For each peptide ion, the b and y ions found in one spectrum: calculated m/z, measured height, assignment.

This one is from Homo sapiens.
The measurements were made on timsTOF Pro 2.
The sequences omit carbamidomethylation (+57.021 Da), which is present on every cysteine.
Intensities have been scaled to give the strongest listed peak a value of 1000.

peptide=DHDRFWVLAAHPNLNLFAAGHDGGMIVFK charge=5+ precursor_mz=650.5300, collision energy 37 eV
253.0931:530 = b2 | 294.1812:373 = y2 | 429.1881:729 = b6++ | 478.7223:584 = b7++ |
502.2551:1000 = y9++ | 506.3337:265 = y4 | 524.2212:589 = b4 | 530.7659:470 = y10++ |
535.2643:854 = b8++ | 566.2844:308 = y11++ | 570.7829:400 = b9++ | 601.8030:465 = y12++ |
606.3015:724 = b10++ | 671.2896:611 = b5 | 674.8309:551 = b11++ | 675.3372:389 = y13++ |
751.4171:422 = y7 | 780.3787:465 = b13++ | 836.9208:443 = b14++ | 857.3689:519 = b6 |
866.4440:465 = y8 | 893.9423:811 = b15++ | 902.4642:97 = y17++ | 950.4843:411 = b16++ |
950.9905:351 = y18++ | 956.4373:416 = b7 | 1003.5030:362 = y9 | 1024.0184:243 = b17++ |
1059.5370:546 = b18++ | 1060.5244:178 = y10 | 1069.5214:178 = b8 | 1131.5615:222 = y11 |
1140.5585:470 = b9 | 1202.5986:124 = y12 | 1211.5956:438 = b10 | 1348.6545:579 = b11 |
1349.6671:103 = y13 | 1576.7941:151 = y15

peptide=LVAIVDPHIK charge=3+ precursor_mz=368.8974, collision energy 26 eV
213.1598:228 = b2 | 260.1969:478 = y2 | 284.1969:336 = b3 | 397.2558:522 = y3 |
397.2809:107 = b4 | 494.3085:893 = y4 | 496.3004:246 = y9++ | 609.3355:315 = y5 |
708.4039:1000 = y6 | 708.4291:301 = b7 | 821.4880:142 = y7 | 892.5251:287 = y8

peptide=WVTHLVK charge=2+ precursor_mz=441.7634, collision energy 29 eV
246.1812:517 = y2 | 387.2027:593 = b3 | 496.3242:341 = y4 | 524.2616:511 = b4 |
597.3719:1000 = y5 | 637.3456:434 = b5 | 696.4403:450 = y6 | 736.4141:511 = b6

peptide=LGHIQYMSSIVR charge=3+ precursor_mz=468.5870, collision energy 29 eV
274.1874:254 = y2 | 308.1717:541 = b3 | 387.2714:328 = y3 | 421.2558:224 = b4 |
474.3035:563 = y4 | 509.2448:164 = b9++ | 549.3143:642 = b5 | 561.3355:1000 = y5 |
645.8348:257 = y11++ | 692.3760:369 = y6 | 712.3777:434 = b6 | 843.4182:451 = b7 |
855.4393:323 = y7 | 983.4979:85 = y8 | 1096.5819:158 = y9

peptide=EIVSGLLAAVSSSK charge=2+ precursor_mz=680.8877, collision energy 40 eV
243.1339:333 = b2 | 321.1768:339 = y3 | 342.2024:547 = b3 | 408.2089:552 = y4 |
429.2344:323 = b4 | 486.2558:286 = b5 | 507.2773:344 = y5 | 578.3144:547 = y6 |
599.3399:573 = b6 | 649.3515:838 = y7 | 712.4240:339 = b7 | 762.4356:615 = y8 |
854.4982:302 = b9 | 875.5197:662 = y9 | 932.5411:1000 = y10 | 953.5666:250 = b10 |
1019.5731:656 = y11 | 1118.6416:620 = y12

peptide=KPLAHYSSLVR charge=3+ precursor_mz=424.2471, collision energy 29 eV
274.1712:566 = b5++ | 387.2714:274 = y3 | 410.2762:491 = b4 | 431.2325:697 = y7++ |
466.7511:611 = y8++ | 474.3035:166 = y4 | 523.2931:400 = y9++ | 547.3351:554 = b5 |
561.3355:817 = y5 | 571.8195:1000 = y10++ | 724.3988:983 = y6 | 861.4577:332 = y7 |
932.4948:280 = y8 | 1045.5789:131 = y9

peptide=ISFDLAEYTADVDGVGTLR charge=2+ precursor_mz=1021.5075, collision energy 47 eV
446.2722:516 = y4 | 463.2187:733 = b4 | 545.3406:579 = y5 | 576.3028:647 = b5 |
602.3621:407 = y6 | 647.3399:217 = b6 | 717.3890:1000 = y7 | 776.3825:643 = b7 |
816.4574:339 = y8 | 931.4843:534 = y9 | 939.4458:543 = b8 | 1002.5214:539 = y10 |
1040.4935:186 = b9 | 1103.5691:362 = y11 | 1111.5306:317 = b10 | 1226.5576:195 = b11 |
1266.6324:348 = y12 | 1325.6260:208 = b12 | 1395.6750:294 = y13 | 1440.6530:158 = b13 |
1466.7122:172 = y14 | 1579.7963:181 = y15 | 1694.8231:186 = y16

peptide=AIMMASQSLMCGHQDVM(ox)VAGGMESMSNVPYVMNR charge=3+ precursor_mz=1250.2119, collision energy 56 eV
420.2024:1000 = y3 | 518.2465:431 = b5 | 519.2708:473 = y4 | 682.3341:233 = y5 |
779.3868:959 = y6 | 878.4553:479 = y7 | 954.4007:665 = b17++ | 1003.9349:62 = b18++ |
1079.5303:75 = y9 | 1096.4749:630 = b21++ | 1226.5165:562 = b23++ | 1270.0325:397 = b24++ |
1297.6028:322 = y11 | 1426.6454:288 = y12 | 1485.6244:596 = b28++ | 1557.6858:62 = y13

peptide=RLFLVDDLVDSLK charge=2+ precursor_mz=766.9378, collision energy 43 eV
260.1969:479 = y2 | 270.1924:284 = b2 | 347.2289:486 = y3 | 417.2609:332 = b3 |
462.2558:284 = y4 | 530.3449:332 = b4 | 561.3243:366 = y5 | 629.4133:534 = b5 |
674.4083:555 = y6 | 744.4403:1000 = b6 | 789.4352:264 = y7 | 859.4672:312 = b7 |
904.4622:209 = y8 | 972.5513:675 = b8 | 1071.6198:202 = b9 | 1116.6146:236 = y10 |
1186.6466:322 = b10 | 1263.6831:298 = y11 | 1273.6787:264 = b11 | 1386.7627:284 = b12

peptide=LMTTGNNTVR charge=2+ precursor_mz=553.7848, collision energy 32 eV
245.1318:832 = b2 | 346.1795:683 = b3 | 375.2350:644 = y3 | 603.3209:921 = y5 |
660.3423:475 = y6 | 761.3900:683 = y7 | 862.4377:1000 = y8 | 993.4782:594 = y9

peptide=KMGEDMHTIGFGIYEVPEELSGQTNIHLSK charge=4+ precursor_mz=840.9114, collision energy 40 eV
347.2289:207 = y3 | 406.7349:420 = y7++ | 465.6940:334 = b8++ | 470.7642:361 = y8++ |
484.2878:429 = y4 | 499.2749:390 = y9++ | 522.2361:400 = b9++ | 542.7909:433 = y10++ |
550.7468:492 = b10++ | 561.2337:180 = b5 | 597.3719:167 = y5 | 599.3329:685 = y11++ |
624.2810:377 = b11++ | 652.7917:387 = b12++ | 663.8542:328 = y12++ | 692.2742:151 = b6 |
709.3338:524 = b13++ | 711.4148:295 = y6 | 728.3755:295 = y13++ | 776.9019:679 = y14++ |
790.8654:361 = b14++ | 812.4625:289 = y7 | 826.4361:167 = y15++ | 829.3331:200 = b7 |
855.3867:1000 = b15++ | 890.9574:210 = y16++ | 904.9210:902 = b16++ | 930.3808:111 = b8 |
940.5211:33 = y8 | 972.4891:367 = y17++ | 997.5425:429 = y9 | 1017.9686:138 = b18++ |
1029.0311:161 = y18++ | 1043.4648:275 = b9 | 1057.5419:305 = y19++ | 1082.4899:583 = b19++ |
1084.5746:249 = y10 | 1100.4863:174 = b10 | 1131.0760:239 = y20++ | 1139.0320:236 = b20++ |
1159.5868:269 = y21++ | 1197.6586:193 = y11 | 1211.0587:128 = b22++ | 1216.1288:410 = y22++ |
1304.5762:125 = b12 | 1326.7012:171 = y12 | 1417.6603:229 = b13 | 1455.7438:131 = y13 |
1552.7965:259 = y14

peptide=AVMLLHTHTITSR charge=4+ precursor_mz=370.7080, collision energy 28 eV
363.1987:412 = y3 | 476.2827:512 = y4 | 476.7516:645 = y8++ | 533.2936:431 = y9++ |
559.3130:313 = b10++ | 577.3304:313 = y5 | 589.8356:422 = y10++ | 653.3528:43 = b12++ |
714.3893:938 = y6 | 766.4280:242 = b7 | 815.4370:1000 = y7 | 952.4959:332 = y8

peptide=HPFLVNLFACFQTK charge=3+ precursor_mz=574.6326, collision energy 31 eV
248.1605:885 = y2 | 382.1874:743 = b3 | 523.2875:398 = y4 | 594.3398:504 = b5 |
683.3181:1000 = y5 | 708.3828:460 = b6 | 754.3552:478 = y6 | 821.4669:620 = b7 |
901.4236:301 = y7 | 1014.5077:717 = y8 | 1128.5507:779 = y9

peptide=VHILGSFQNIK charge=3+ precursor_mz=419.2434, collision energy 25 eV
237.1346:796 = b2 | 325.1870:689 = y5++ | 350.2187:520 = b3 | 374.2398:49 = y3 |
463.3027:243 = b4 | 502.2984:403 = y4 | 520.3242:520 = b5 | 607.3562:417 = b6 |
649.3668:1000 = y5 | 736.3988:281 = y6 | 793.4203:374 = y7 | 882.4832:204 = b8 |
996.5261:364 = b9 | 1019.5884:214 = y9